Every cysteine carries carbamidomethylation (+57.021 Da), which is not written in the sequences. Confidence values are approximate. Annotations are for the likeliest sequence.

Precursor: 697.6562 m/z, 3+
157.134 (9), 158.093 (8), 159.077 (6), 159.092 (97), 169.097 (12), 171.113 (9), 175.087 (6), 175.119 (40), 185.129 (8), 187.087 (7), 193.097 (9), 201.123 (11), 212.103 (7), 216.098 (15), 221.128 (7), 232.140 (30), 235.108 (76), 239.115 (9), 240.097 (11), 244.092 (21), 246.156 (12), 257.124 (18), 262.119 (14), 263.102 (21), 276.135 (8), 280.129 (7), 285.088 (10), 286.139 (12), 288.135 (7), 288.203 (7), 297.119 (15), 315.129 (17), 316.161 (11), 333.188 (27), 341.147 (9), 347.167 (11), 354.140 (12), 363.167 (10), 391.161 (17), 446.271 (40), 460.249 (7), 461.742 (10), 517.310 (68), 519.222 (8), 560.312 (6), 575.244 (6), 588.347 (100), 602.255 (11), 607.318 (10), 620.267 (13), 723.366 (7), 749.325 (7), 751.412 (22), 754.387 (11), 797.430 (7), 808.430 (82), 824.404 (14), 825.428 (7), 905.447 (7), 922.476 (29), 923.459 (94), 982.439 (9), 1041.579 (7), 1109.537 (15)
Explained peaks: 175.119 -> y1 +R | 246.156 -> y2 +A | 333.188 -> y3 +S | 446.271 -> y4 +L | 517.310 -> y5 +A | 588.347 -> y6 +A | 751.412 -> y7 +Y | 808.430 -> y8 +G | 923.459 -> y9 +D | 1109.537 -> y10 +W | 263.102 -> b2 +DF | 391.161 -> b3 +Q | 519.222 -> b4 +Q | 620.267 -> b5 +T | 158.093 -> y1-NH3 | 316.161 -> y3-NH3 | 905.447 -> y9-H2O | 602.255 -> b5-H2O | 749.325 -> b6-H2O | 235.108 -> a2 | 363.167 -> a3 | 157.134 -> internal-AL-CO | 159.077 -> internal-SA | 185.129 -> internal-AL | 201.123 -> internal-LS | 216.098 -> internal-NT | 257.124 -> internal-QQ | 262.119 -> internal-FN | 276.135 -> internal-FQ | 288.135 -> internal-TW | 159.092 -> imm W
Best match: DFQQTFNTWDGYAALSAR
Confidence in the match: 99%
Mods: none
Formula: C94H131N25O30
Bond coverage: 14 of 17
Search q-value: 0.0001
Organism: Myxococcus xanthus
Precursor neutral mass: 2089.947 Da
Residues the ladder does not order: D1-F2, F6-T8

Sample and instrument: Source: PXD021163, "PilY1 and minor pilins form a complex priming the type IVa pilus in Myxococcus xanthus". Derived from Myxococcus xanthus DK 1622. Experimental condition: strain: DK1622 derivative. Enzyme: trypsin. Acquisition was done on Q Exactive.